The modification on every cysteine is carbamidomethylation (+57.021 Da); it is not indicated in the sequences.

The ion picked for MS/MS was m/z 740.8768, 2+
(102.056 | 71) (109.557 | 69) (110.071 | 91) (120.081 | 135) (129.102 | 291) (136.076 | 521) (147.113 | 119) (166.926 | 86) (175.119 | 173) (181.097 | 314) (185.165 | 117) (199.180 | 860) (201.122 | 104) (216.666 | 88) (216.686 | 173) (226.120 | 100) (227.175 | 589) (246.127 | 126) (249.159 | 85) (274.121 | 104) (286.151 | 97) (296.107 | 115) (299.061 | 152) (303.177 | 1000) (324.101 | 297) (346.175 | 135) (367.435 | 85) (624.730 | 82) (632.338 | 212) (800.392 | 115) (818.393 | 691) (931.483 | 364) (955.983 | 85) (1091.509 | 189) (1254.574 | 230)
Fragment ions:
| m/z | ion |
|---|---|
| 175.119 | y1 +R |
| 303.177 | y2 +Q |
| 632.338 | y5 +TLD |
| 818.393 | y7 +GE |
| 931.483 | y8 +I |
| 1091.509 | y9 +C |
| 1254.574 | y10 +Y |
| 227.175 | b2 +II |
| 286.151 | y2-NH3 |
| 800.392 | y7-H2O |
| 199.180 | a2 |
| 246.127 | int(CI-CO) |
| 274.121 | int(CI) |
| 296.107 | int(YC-CO) |
| 324.101 | int(YC) |
| 102.056 | immonium E |
| 136.076 | immonium Y |
Top hit: IIYCIGETLDQR
Certainty: 99%
Modifications: only the fixed ones; Precursor error: -0.1 ppm; Matched intensity: 71%; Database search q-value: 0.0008; Protein match: Triosephosphate isomerase (H312_02969, A0A059EX97); Organism: Anncaliia algerae; Stretches of unproven order: G6-E7, T8-D10

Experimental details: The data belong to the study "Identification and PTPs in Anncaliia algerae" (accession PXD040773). This one is from Anncaliia algerae. Experimental condition: material: purified polar tubes from germinated spores; extract: total extract: 2.5% SDS with 100 mM DTT. The digestion used trypsin. Instrument: Q Exactive HF, HCD.